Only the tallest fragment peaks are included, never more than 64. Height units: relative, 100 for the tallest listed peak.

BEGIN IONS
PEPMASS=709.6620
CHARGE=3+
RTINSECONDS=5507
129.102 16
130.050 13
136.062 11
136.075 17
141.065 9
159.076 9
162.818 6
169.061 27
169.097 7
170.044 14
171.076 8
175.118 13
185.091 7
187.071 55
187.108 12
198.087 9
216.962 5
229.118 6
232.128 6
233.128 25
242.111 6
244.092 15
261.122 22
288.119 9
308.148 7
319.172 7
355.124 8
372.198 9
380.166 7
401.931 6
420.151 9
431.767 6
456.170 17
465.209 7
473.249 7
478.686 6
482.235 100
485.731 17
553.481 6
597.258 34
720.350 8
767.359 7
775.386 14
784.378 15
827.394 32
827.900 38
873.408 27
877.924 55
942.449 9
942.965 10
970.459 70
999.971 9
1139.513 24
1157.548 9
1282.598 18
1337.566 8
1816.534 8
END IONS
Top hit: EGGETSQRPSQPYIDYGSR [0.99]
Modifications: none | Molecular formula: C89H135N27O34 | Error: -1.1 ppm | Source protein: Laccase abr2 (abr2, E9RBR0) | Precursor neutral mass: 2125.964 Da | Residues the ladder does not order: E1-G2, S6-R8, P9-Q11, Y13-I14, G17-S18
Identified fragments: y1+ at 175.118, y3+ at 319.172, y4+ at 482.235, y5+ at 597.258, y7+ at 873.408, y8+ at 970.459, y8++ at 485.731, y11+ at 1282.598, y14++ at 827.394, y15++ at 877.924, y16++ at 942.449, b2+ at 187.071, b3+ at 244.092, y4-NH3+ at 465.209, b2-H2O+ at 169.061, b4-H2O+ at 355.124, b5-H2O+ at 456.170, b11-H2O+ at 1139.513, a2+ at 159.076, internal-PS at 185.091, internal-ID at 229.118, internal-PY-CO at 233.128, internal-PY at 261.122, internal-GET at 288.119, internal-SQR at 372.198, internal-TSQR at 473.249, imm(Y) at 136.075, y14++ 13C at 827.900

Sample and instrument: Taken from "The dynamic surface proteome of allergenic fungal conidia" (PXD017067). Sample details: strain: CEA10; material: resting conidia. enzyme=trypsin. Spectra from Q Exactive.